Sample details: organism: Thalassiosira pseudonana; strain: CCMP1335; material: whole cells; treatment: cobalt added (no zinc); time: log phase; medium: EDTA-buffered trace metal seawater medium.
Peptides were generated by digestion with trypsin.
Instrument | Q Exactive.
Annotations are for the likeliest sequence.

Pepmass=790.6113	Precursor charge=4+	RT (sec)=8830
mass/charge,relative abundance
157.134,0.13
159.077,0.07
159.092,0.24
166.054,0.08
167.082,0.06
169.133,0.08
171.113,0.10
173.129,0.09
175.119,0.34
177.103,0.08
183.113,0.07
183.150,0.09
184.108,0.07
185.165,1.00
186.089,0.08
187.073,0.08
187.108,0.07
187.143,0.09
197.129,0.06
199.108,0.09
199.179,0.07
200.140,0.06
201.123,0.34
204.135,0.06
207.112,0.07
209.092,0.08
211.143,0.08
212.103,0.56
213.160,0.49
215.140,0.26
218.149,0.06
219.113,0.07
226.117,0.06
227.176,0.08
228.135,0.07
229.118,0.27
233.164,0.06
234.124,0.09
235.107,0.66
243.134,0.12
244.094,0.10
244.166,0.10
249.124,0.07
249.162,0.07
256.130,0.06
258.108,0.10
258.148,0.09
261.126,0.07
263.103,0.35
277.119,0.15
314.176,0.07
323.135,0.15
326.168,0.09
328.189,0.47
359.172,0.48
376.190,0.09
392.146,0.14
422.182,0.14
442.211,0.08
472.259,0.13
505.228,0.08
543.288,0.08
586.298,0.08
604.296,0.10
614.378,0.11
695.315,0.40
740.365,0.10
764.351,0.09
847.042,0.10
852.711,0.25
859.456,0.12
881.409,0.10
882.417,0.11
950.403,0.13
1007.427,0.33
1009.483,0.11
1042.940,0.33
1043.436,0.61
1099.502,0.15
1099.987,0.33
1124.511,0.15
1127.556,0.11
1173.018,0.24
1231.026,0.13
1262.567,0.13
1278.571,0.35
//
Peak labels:
175.119  y1
185.165  a2
213.160  b2
261.126  y4 2+
328.189  b3
359.172  int(PNF)
376.190  int(LDF)
392.146  int(DFE)
422.182  y3
472.259  int(PNFL)
505.228  int(LDFE)
586.298  b5-H2O
604.296  b5
695.315  y6
852.711  y22 3+
881.409  y8
882.417  y8 iso1
1007.427  y17 2+
1009.483  y9
1042.940  y18 2+
1043.436  y18 2+ iso1
1124.511  y10
1173.018  y20 2+
1278.571  y22 2+
Assignment: VLDFEPNFLADDQEHQHDQSVSSVSC(cam)R (firm, 99%)
Molecular formula: C133H199N39O49S
Calculated monoisotopic mass: 3158.4000 Da
Precursor error: +5.1 ppm
Backbone bonds with an ion: 13 of 26
Protein: CobW C-terminal domain-containing protein (THAPSDRAFT_3054, B8BW41)
Residues the ladder does not order: V1-L2, F4-E5, P6-N7, F8-L9, D11-H17, S20-V21, S25-C26